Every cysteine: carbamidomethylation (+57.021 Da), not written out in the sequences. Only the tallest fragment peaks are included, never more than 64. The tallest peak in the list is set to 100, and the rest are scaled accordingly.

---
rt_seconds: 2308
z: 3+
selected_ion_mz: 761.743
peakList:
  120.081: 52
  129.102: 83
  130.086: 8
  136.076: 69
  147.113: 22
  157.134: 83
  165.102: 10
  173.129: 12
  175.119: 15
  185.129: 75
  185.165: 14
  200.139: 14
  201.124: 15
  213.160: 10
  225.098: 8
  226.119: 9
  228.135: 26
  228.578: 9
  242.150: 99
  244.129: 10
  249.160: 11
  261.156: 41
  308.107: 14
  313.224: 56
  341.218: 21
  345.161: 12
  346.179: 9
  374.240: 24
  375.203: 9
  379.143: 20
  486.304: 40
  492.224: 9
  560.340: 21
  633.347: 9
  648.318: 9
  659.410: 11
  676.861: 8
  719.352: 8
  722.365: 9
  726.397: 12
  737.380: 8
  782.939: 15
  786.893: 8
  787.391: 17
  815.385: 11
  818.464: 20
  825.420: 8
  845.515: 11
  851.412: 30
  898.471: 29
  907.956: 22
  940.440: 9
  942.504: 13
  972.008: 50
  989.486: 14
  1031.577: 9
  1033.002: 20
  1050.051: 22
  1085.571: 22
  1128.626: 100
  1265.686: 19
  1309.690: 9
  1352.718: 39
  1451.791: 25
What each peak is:
147.113,y1 +K
261.156,y2 +N
374.240,y3 +L
560.340,y5 +SV
659.410,y6 +V
845.515,y8 +SV
1031.577,y10 +AD
1128.626,y11 +P
1265.686,y12 +H
633.347,y12 2+
1352.718,y13 +S
676.861,y13 2+
1451.791,y14 +V
726.397,y14 2+
782.939,y15 2+ +I
818.464,y16 2+ +A
898.471,y17 2+ +C
972.008,y18 2+ +F
1050.051,y20 2+ +GV
1085.571,y21 2+ +A
185.129,b2 +IA
242.150,b3 +G
341.218,b4 +V
648.318,b6 +FC
719.352,b7 +A
129.102,y1-H2O
130.086,y1-NH3
244.129,y2-NH3
157.134,a2
313.224,a4
185.165,int IV-CO
200.139,int LN-CO
213.160,int IV
225.098,int SH
228.135,int LN
308.107,int FC
345.161,int CAI
375.203,int AGVF
379.143,int FCA
492.224,int FCAI
120.081,F immonium
Top candidate: IAGVFCAIVSHPADSVVSVLNK (confidence 99%)
Modifications: only the fixed ones
Elemental formula: C102H167N27O30S
Monoisotopic mass: 2282.2093 Da
Matched intensity: 75%
Backbone bonds with an ion: 18 of 21
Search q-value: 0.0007
Organism: Homo sapiens
Measured neutral mass: 2282.207 Da

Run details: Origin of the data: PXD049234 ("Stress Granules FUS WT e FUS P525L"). The analysed material came from Homo sapiens. Proteins were subjected to digestion with trypsin. Setup: Orbitrap Exploris 480, HCD.